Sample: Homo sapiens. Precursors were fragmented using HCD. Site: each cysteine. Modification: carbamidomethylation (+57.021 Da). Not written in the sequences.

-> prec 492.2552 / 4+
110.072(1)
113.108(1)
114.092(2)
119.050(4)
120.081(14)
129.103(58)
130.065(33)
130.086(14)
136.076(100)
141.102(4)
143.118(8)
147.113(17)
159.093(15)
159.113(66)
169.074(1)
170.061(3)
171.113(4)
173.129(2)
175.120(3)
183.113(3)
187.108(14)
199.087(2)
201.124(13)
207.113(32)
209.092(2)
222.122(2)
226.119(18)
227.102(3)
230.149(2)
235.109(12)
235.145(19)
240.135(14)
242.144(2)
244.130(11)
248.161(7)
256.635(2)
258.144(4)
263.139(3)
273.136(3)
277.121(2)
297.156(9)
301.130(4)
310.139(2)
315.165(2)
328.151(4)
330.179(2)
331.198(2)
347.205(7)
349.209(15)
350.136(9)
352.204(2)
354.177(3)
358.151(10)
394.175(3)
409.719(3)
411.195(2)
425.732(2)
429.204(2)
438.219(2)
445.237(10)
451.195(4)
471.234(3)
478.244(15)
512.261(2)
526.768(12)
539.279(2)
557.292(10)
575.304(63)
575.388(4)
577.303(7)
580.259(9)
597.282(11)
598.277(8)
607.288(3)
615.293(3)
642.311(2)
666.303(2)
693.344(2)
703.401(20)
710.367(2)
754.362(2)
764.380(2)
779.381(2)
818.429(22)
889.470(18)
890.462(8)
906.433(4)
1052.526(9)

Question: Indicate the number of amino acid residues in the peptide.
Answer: Residue count: 17.

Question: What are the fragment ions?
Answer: y1+ +K at 147.113, y2+ +T at 248.161, y3+ +T at 349.209, y5+ +PE at 575.304, y6+ +K at 703.401, y6++ at 352.204, y7+ +D at 818.429, y7++ at 409.719, y8+ +A at 889.470, y8++ at 445.237, y8+++ at 297.156, y9+ +Y at 1052.526, y9++ at 526.768, b2+ +EK at 258.144, b5+ +NWG at 615.293, b9++ at 539.279, y1-H2O+ at 129.103, y1-NH3+ at 130.086, y3-H2O+ at 331.198, y5-H2O+ at 557.292, b2-H2O+ at 240.135, b3-H2O+ at 354.177, b5-H2O+ at 597.282, b6-H2O+ at 710.367, a2+ at 230.149, internal-GL-CO at 143.118, internal-SV-CO at 159.113, internal-GL at 171.113, internal-LS-CO at 173.129, internal-LS-H2O at 183.113, internal-SV at 187.108, internal-LS at 201.124, internal-YA-CO at 207.113, internal-PE-H2O at 209.092, internal-PE at 227.102, internal-YA at 235.109, internal-VY-CO at 235.145, internal-DK at 244.130, internal-VY at 263.139, internal-NW-CO at 273.136, internal-NW at 301.130, internal-PET-H2O at 310.139, internal-ADK at 315.165, internal-PET at 328.151, internal-YAD at 350.136, internal-NWG at 358.151, internal-NWGL at 471.234, imm Y at 136.076, imm W at 159.093

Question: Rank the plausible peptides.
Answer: EKNWGLSVYADKPETTK
Conf.: near certain

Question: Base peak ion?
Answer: You are looking at imm Y at m/z 136.076, which corresponds to the immonium ion of tyrosine.

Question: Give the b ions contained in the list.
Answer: b2, b5 and b9.